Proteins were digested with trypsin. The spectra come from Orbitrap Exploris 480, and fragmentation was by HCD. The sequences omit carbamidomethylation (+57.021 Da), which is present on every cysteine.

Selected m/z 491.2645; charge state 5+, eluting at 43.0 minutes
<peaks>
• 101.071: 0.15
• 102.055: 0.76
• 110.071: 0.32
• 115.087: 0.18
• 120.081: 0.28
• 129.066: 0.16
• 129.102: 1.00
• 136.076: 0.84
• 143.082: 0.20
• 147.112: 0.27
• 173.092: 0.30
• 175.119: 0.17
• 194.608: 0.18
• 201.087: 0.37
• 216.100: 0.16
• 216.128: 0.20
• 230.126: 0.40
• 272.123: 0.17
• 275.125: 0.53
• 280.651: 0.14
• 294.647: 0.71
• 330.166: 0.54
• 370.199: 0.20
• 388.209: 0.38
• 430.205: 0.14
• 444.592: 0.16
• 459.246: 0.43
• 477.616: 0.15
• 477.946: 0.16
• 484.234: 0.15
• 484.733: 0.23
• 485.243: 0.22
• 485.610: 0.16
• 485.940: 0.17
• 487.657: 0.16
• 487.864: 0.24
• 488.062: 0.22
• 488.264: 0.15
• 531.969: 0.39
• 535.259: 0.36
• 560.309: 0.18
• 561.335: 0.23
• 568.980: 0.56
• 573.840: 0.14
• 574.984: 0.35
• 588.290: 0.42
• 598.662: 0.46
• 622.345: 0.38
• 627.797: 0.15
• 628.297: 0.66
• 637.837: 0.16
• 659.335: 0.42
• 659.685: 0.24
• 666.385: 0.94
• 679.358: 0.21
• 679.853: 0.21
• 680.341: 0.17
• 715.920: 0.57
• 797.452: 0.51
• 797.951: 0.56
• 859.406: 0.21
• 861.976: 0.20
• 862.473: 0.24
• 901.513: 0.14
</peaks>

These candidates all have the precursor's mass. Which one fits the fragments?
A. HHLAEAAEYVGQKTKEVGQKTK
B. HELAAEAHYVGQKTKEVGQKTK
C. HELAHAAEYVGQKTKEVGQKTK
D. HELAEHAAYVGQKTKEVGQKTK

HHLAEAAEYVGQKTKEVGQKTK, option A. In terms of matched b and y ions, the counts are 23 for A, 12 for B, 19 for C and 11 for D.

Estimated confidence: 99%
Annotated peaks:
Imm-Q	101.071
Imm-E	102.055
Imm-H	110.071
int AA-28	115.087
y1-18	129.102
Imm-Y	136.076
int AA	143.082
y1	147.112
int AE-28	173.092
b3^2	194.608
int AE	201.087
b4^2	230.126
int AEA	272.123
b2	275.125
b5^2	294.647
b6^2	330.166
b3-18	370.199
b3	388.209
b8^2	430.205
y12^3	444.592
b4	459.246
y13^3	477.616
y13^3 M+1	477.946
precursor-18^5	487.657
precursor-17^5	487.864
precursor-17^5 M+1	488.062
precursor-17^5 M+2	488.264
y14^3	531.969
y5	561.335
y10^2	573.840
y15^3	574.984
b5	588.290
y16^3	598.662
y17^3	622.345
y12^2	666.385
y13^2	715.920
y14^2	797.452
y14^2 M+1	797.951
b8	859.406
y15^2	861.976
y15^2 M+1	862.473